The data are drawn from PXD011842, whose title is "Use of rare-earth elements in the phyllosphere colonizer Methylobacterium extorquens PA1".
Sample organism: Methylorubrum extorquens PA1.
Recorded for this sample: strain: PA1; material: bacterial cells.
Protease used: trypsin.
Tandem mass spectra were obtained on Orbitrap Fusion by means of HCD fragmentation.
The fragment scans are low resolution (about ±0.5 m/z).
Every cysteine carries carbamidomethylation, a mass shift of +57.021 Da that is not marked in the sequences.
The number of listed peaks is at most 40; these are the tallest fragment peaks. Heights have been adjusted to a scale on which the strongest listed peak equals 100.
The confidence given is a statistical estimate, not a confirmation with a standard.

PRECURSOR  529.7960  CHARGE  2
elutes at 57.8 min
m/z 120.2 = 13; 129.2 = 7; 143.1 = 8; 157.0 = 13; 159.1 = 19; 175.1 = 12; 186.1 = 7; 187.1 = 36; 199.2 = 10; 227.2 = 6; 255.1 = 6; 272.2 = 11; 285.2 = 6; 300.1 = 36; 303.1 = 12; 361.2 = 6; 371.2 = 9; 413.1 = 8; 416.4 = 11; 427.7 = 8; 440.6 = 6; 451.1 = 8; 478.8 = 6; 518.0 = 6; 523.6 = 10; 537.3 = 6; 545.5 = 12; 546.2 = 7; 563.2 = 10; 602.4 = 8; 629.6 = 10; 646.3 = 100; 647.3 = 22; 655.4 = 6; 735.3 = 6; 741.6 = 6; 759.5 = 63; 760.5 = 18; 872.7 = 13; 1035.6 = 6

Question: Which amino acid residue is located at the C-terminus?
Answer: It is arginine (R).

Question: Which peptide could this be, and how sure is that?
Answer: DAILTELQR
Certainty: confident, 99%
Next best: none

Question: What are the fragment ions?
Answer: 157.0 y1-H2O, 159.1 a2, 175.1 y1, 187.1 b2, 272.2 a3, 285.2 y2-H2O, 300.1 b3, 303.1 y2, 371.2 y6-H2O++, 413.1 b4, 416.4 y3, 545.5 y4, 646.3 y5, 647.3 y5 isotope, 741.6 y6-H2O, 759.5 y6, 760.5 y6 isotope, 872.7 y7

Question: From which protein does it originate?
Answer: Acyl carrier protein (KEC54_07640, A0AAX3WIS1), residues 9 to 17; number of other genes with the same peptide: 1.

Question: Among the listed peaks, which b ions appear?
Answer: b2, b3 and b4.

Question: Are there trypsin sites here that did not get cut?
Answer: No site was missed.

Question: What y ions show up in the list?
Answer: y1, y2, y3, y4, y5, y6 and y7.